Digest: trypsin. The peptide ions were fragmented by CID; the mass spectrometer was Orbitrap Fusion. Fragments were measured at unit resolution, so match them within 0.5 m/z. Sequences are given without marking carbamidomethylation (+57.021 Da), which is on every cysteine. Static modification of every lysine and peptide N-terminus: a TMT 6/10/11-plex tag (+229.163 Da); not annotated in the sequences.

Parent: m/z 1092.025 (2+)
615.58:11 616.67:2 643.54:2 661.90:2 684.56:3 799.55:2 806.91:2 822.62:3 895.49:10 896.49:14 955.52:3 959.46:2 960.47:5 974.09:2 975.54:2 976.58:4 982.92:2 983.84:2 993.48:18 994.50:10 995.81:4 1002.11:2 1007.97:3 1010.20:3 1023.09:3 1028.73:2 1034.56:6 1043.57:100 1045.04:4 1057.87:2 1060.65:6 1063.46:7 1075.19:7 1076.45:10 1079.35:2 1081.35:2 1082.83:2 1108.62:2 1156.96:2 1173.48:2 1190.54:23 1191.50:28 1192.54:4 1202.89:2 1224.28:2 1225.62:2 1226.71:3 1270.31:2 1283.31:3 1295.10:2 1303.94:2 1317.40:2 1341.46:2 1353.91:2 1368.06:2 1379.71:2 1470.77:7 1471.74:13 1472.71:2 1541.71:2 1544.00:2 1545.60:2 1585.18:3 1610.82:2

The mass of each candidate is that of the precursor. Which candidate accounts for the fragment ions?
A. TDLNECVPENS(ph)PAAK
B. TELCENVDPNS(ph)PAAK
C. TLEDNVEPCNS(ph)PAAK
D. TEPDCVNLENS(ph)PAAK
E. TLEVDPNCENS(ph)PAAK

Choice B, TELCENVDPNS(ph)PAAK. Ion types: b and y; matched: 2 for A, 8 for B, 3 for C, 3 for D and 3 for E.

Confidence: firm
Assigned peaks: 615.58 y4, 616.67 y4+i, 684.56 y5-H3PO4, 895.49 y7-H3PO4, 896.49 y6, 959.46 b6-NH3, 975.54 y7-H2O, 993.48 y7, 994.50 y7+i, 1108.62 y8, 1190.54 b8, 1470.77 b11-H3PO4, 1610.82 y12